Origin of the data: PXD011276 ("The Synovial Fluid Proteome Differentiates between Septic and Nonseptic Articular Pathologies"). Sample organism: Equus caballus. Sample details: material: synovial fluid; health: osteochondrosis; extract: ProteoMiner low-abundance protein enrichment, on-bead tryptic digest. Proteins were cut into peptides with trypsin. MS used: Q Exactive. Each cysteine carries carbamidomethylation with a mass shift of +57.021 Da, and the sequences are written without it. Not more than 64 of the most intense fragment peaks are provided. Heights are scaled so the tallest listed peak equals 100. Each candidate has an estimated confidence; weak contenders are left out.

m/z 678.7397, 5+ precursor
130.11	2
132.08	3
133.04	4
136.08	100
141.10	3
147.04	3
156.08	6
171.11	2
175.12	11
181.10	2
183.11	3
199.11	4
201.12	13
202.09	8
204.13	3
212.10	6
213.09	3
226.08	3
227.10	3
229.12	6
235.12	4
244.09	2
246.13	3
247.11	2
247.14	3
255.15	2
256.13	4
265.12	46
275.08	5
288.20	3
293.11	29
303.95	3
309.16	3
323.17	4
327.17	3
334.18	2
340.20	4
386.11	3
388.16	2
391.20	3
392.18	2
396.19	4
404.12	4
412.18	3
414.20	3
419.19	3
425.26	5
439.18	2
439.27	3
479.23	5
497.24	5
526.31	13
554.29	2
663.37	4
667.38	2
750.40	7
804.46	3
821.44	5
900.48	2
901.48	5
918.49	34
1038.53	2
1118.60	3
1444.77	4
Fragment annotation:
* 175.12 = y1+ +R
* 288.20 = y2+ +L
* 425.26 = y3+ +H
* 526.31 = y4+ +T
* 663.37 = y5+ +H
* 750.40 = y6+ +S
* 821.44 = y7+ +A
* 918.49 = y8+ +P
* 1118.60 = y10+ +SL
* 1444.77 = y13+ +PTQ
* 293.11 = b2+ +YE
* 392.18 = b3+ +V
* 255.15 = y4-NH3++
* 900.48 = y8-H2O+
* 265.12 = a2+
* 171.11 = int. PT-CO
* 181.10 = int. PT-H2O
* 183.11 = int. LS-H2O
* 199.11 = int. PT
* 201.12 = int. LS
* 212.10 = int. PN
* 226.08 = int. EN-H2O
* 229.12 = int. EV
* 235.12 = int. HP
* 244.09 = int. EN
* 256.13 = int. PAS
* 275.08 = int. NC
* 309.16 = int. PTQ-H2O
* 327.17 = int. PTQ
* 340.20 = int. PNK
* 386.11 = int. ENC-H2O
* 388.16 = int. NCL
* 404.12 = int. ENC
* 414.20 = int. PTQS
* 439.27 = int. PNKV
* 554.29 = int. PNKVD
* 667.38 = int. PNKVDL
* 133.04 = C(cam) immonium
* 136.08 = Y immonium
Proposed sequence: YEVENCLPNKVDLSFHPTQSLPASHTHLR (fairly confident, 90%)
Modified residues: only the fixed ones
Precursor error: -0.0 ppm
Intensity explained: 81%
Backbone bonds with an ion: 12 of 28
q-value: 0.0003
Measured neutral mass: 3388.662 Da
Residues the ladder does not order: Y1-E2, E4-H16, P17-Q19, S20-L21